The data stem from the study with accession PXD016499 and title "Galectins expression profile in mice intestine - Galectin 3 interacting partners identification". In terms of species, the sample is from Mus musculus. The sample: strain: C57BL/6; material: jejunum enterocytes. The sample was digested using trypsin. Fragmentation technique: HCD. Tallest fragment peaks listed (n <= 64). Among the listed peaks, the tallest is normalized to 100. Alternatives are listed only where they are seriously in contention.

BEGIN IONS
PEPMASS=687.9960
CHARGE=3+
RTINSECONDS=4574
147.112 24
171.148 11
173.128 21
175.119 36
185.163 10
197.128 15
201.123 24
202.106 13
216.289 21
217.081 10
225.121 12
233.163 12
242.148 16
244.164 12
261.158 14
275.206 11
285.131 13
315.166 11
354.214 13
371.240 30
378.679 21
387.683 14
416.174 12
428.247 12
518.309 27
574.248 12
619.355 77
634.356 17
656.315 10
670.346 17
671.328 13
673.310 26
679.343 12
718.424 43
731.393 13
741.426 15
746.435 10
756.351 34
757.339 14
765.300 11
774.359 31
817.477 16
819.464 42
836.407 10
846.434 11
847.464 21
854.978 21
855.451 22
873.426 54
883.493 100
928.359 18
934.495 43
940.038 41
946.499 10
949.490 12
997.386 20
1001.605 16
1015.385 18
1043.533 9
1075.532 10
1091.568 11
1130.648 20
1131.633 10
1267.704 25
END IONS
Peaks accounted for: 175.119 -> y1; 285.131 -> b2; 354.214 -> y3-NH3; 371.240 -> y3; 416.174 -> b3; 518.309 -> y4; 619.355 -> y5; 718.424 -> y6; 765.300 -> b6; 847.464 -> y7; 928.359 -> b7; 934.495 -> y8; 997.386 -> b8-H2O; 1015.385 -> b8
Possible sequences:
1. FHMYEGYSLSEVTFPVR: 0.99
Modified residues: none; Elemental formula: C96H136N22O27S; Calculated mass: 2060.9666 Da; Precursor mass error: -0.2 ppm; Backbone bonds with an ion: 12 of 16; Taxon: Mus musculus; Residues whose order the peaks leave open: F1-H2, Y4-G6, P15-V16
Likely interfering peptide: SKDDQVTVIGAGVTLHEALAAAESLKK (4+, m/z 688.63): 147.112 -> y1; 275.206 -> y2; 574.248 -> b5; 673.310 -> b6; 746.435 -> y7; 774.359 -> b7; 817.477 -> y8; 873.426 -> b8; 1043.533 -> b10; 1267.704 -> y12